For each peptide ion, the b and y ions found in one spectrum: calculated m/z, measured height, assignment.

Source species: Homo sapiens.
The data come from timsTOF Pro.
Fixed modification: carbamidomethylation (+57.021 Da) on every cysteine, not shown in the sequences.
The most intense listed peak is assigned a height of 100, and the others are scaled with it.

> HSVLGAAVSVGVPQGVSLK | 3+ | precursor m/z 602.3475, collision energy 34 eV
411.727 30 b9^2+
503.319 24 y5
565.309 34 b6
631.377 28 y6
636.346 78 b7
728.430 100 y7
735.415 32 b8
822.447 34 b9
827.499 13 y8
884.520 21 y9
921.515 26 b10
978.537 65 b11
1070.620 24 y11

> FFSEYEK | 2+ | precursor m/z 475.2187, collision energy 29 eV
295.144 84 b2
439.219 75 y3
568.261 77 y4
655.293 100 y5
802.362 68 y6

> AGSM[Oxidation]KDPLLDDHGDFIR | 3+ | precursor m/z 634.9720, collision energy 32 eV
435.271 67 y3
487.720 93 y8^2+
491.228 100 b5
544.262 30 y9^2+
550.298 87 y4
600.804 37 y10^2+
606.255 46 b6
607.320 60 y5
649.330 56 y11^2+
706.844 46 y12^2+
744.379 93 y6
859.406 47 y7
974.433 43 y8
1044.503 58 b10
1087.517 48 y9

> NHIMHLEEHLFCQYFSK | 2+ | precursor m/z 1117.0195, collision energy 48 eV
496.234 34 b4
746.377 100 b6
875.419 64 b7
1004.462 46 b8
1254.605 52 b10

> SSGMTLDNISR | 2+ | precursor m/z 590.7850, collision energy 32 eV
363.133 42 b4
489.278 100 y4
604.305 44 y5
717.389 78 y6
818.437 30 y7
949.477 29 y8
1006.499 84 y9
1093.531 4 y10

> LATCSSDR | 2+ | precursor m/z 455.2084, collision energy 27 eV
290.146 76 y2
377.178 75 y3
464.210 49 y4
624.241 88 y5
725.288 83 y6
735.298 50 b7
796.325 100 y7

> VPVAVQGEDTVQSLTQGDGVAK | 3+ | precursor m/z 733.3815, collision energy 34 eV
218.150 34 y2
296.197 28 b3
367.234 38 b4
374.240 18 y4
466.302 22 b5
489.267 23 y5
546.288 100 y6
552.288 32 y11^2+
594.361 58 b6
601.822 31 y12^2+
651.382 14 b7
674.347 40 y7
775.394 72 y8
780.425 45 b8
888.479 52 y9
895.452 34 b9
975.511 84 y10
996.500 91 b10
1095.568 66 b11
1103.569 46 y11
1202.638 21 y12
1223.627 22 b12
1310.659 18 b13
1423.743 3 b14

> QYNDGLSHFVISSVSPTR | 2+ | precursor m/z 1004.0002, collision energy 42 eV
373.219 80 y3
521.199 100 b4
691.305 59 b6
733.384 56 y7
778.337 52 b7
846.468 83 y8
915.396 86 b8
945.536 60 y9
1062.464 64 b9